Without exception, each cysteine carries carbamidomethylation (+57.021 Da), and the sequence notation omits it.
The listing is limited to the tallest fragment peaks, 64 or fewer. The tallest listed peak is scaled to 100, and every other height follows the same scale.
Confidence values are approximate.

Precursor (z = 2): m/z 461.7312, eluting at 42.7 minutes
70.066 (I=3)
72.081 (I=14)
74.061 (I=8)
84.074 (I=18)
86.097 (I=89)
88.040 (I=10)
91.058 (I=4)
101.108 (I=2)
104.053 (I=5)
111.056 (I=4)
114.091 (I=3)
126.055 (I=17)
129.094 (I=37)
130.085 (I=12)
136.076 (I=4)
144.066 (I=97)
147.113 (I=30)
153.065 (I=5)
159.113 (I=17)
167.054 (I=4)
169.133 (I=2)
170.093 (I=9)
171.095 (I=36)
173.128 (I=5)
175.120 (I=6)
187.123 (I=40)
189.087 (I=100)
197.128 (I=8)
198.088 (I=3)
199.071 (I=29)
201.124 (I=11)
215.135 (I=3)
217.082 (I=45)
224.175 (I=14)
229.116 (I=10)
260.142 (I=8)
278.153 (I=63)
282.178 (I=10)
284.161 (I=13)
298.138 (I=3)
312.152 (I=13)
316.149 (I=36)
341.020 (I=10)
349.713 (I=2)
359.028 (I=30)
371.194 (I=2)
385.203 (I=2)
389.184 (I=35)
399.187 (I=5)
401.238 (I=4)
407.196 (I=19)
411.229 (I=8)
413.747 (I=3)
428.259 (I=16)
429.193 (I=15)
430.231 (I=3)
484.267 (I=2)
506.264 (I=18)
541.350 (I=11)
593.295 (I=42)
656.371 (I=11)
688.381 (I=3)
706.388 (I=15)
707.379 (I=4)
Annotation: 72.081 imm V | 74.061 imm T | 86.097 imm L/I | 88.040 a1 | 101.108 imm K | 104.053 imm M | 130.085 y1-NH3 | 147.113 y1 | 173.128 int(LS-CO) | 189.087 a2 | 199.071 b2-H2O | 201.124 int(LS) | 217.082 b2 | 260.142 y2-H2O | 278.153 y2 | 298.138 int(SVE-H2O) | 312.152 b3-H2O | 316.149 int(SVE) | 389.184 y3-H2O | 399.187 b4-H2O | 401.238 int(TLSV) | 407.196 y3 | 506.264 y4 | 593.295 y5
Candidates:
1. DTLSVEMK | near certain, 99%
Calculated monoisotopic mass: 921.4477 Da
Precursor mass error: +0.1 ppm
Explained intensity: 55%
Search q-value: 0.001
From protein: Capsular polysaccharide biosynthesis protein Cps4E (cps4E, A0A0H2UNI5)
Protein's organism: Streptococcus pneumoniae

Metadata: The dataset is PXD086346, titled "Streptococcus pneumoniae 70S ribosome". The sample is from Streptococcus pneumoniae TIGR4. Experimental condition: strain: TIGR4; material: purified 70S ribosome; genotype: wild type; extract: in-gel trypsin digest, three gel slices. Cleaved with trypsin. The experiment used Q Exactive HF as its mass spectrometer.